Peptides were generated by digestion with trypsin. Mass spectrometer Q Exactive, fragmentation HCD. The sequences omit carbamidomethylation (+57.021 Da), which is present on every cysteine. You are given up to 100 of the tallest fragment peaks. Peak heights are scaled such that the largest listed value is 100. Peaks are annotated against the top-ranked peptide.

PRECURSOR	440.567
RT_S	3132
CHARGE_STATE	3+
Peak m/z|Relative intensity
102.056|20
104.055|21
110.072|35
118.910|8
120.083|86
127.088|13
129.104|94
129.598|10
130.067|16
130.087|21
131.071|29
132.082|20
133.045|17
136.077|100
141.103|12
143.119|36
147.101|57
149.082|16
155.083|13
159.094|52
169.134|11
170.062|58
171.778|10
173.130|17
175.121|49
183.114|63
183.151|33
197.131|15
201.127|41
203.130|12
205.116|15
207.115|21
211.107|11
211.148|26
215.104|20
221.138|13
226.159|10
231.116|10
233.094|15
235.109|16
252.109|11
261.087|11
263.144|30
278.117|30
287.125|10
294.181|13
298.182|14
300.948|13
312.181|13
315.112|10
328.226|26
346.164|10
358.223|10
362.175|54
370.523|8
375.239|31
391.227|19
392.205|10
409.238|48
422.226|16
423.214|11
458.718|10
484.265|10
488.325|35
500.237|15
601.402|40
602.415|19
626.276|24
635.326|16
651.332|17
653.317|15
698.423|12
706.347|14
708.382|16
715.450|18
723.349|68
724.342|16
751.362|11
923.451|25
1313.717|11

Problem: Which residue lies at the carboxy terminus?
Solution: Arginine (R)

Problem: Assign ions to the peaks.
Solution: {"175.121": "y(1)", "312.181": "y(2)", "409.238": "y(3)", "205.116": "y(3)(2+)", "626.276": "y(5)", "723.349": "y(6)", "362.175": "y(6)(2+)", "923.451": "y(8)", "484.265": "b(4)", "391.227": "y(3)-H2O", "392.205": "y(3)-NH3", "110.072": "imm H", "133.045": "imm C(cam)", "159.094": "imm W"}

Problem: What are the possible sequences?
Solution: WPLSLPGCPHR
Estimated confidence: 99%

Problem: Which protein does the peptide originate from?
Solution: Lysosomal acid phosphatase (ACP2, P11117), residues 338 to 348.

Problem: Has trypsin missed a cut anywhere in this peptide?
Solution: No.